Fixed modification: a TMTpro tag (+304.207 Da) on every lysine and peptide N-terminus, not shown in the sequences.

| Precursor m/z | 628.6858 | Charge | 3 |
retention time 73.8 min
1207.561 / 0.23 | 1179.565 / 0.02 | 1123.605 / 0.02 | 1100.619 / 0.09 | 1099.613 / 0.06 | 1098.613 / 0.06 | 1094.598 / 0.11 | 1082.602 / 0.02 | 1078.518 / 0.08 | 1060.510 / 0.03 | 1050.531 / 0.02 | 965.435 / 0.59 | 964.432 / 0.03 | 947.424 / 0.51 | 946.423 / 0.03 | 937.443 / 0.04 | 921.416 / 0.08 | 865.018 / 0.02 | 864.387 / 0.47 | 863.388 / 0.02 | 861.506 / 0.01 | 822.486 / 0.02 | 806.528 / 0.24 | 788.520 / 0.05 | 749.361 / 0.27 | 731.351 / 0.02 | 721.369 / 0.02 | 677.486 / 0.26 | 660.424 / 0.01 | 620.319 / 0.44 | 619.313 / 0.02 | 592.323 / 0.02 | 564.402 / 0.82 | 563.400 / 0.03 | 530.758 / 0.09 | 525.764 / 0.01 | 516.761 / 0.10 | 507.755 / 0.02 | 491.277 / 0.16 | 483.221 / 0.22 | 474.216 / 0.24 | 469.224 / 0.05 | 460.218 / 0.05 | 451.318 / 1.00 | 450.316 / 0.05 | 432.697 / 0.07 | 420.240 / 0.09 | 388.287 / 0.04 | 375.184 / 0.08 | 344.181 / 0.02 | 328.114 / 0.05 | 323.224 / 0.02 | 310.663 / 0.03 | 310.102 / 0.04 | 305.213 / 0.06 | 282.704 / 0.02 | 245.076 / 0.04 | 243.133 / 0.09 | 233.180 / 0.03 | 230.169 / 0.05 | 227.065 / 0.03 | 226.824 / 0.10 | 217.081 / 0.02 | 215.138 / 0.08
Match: DAEEDTIEILK
How sure: 0.99
Not ruled out: n/a
Elemental formula: C70[13C]14H140N14[15N]4O29
From protein: TatD related DNase (tatD, Q6MP26)
Location: 131-141
Precursor neutral mass: 1883.036 Da
Residues the ladder does not order: none
Fragment ions:
1207.561 / 0.23 b8 | 1179.565 / 0.02 a8 | 1123.605 / 0.02 ? | 1100.619 / 0.09 ? | 1099.613 / 0.06 ? | 1098.613 / 0.06 ? | 1094.598 / 0.11 ? | 1082.602 / 0.02 ? | 1078.518 / 0.08 b7 | 1060.510 / 0.03 b7-18 | 1050.531 / 0.02 ? | 965.435 / 0.59 b6 | 964.432 / 0.03 ? | 947.424 / 0.51 b6-18 | 946.423 / 0.03 ? | 937.443 / 0.04 a6 | 921.416 / 0.08 ? | 865.018 / 0.02 ? | 864.387 / 0.47 b5 | 863.388 / 0.02 ? | 861.506 / 0.01 ? | 822.486 / 0.02 ? | 806.528 / 0.24 y4 | 788.520 / 0.05 y4-18 | 749.361 / 0.27 b4 | 731.351 / 0.02 b4-18 | 721.369 / 0.02 a4 | 677.486 / 0.26 y3 | 660.424 / 0.01 ? | 620.319 / 0.44 b3 | 619.313 / 0.02 ? | 592.323 / 0.02 a3 | 564.402 / 0.82 y2 | 563.400 / 0.03 ? | 530.758 / 0.09 ? | 525.764 / 0.01 ? | 516.761 / 0.10 ? | 507.755 / 0.02 ? | 491.277 / 0.16 b2 | 483.221 / 0.22 ? | 474.216 / 0.24 ? | 469.224 / 0.05 ? | 460.218 / 0.05 ? | 451.318 / 1.00 y1 | 450.316 / 0.05 ? | 432.697 / 0.07 ? | 420.240 / 0.09 b1 | 388.287 / 0.04 ? | 375.184 / 0.08 ? | 344.181 / 0.02 TIE internal | 328.114 / 0.05 ? | 323.224 / 0.02 ? | 310.663 / 0.03 ? | 310.102 / 0.04 ? | 305.213 / 0.06 tag ion | 282.704 / 0.02 y2^2+ | 245.076 / 0.04 ED internal | 243.133 / 0.09 IE internal | 233.180 / 0.03 ? | 230.169 / 0.05 ? | 227.065 / 0.03 ED-18 internal | 226.824 / 0.10 ? | 217.081 / 0.02 DT internal | 215.138 / 0.08 TI internal

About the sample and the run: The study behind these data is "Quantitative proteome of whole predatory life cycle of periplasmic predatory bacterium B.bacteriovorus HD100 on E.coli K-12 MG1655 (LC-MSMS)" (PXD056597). The sample was prepared from Bdellovibrio bacteriovorus HD100. Conditions of this sample: strain: HD100 and K-12 MG1655; material: cell pellet; genotype: wild type; medium: Ca/HEPES buffer. For digestion, trypsin was used. Instrument = Orbitrap Fusion Lumos.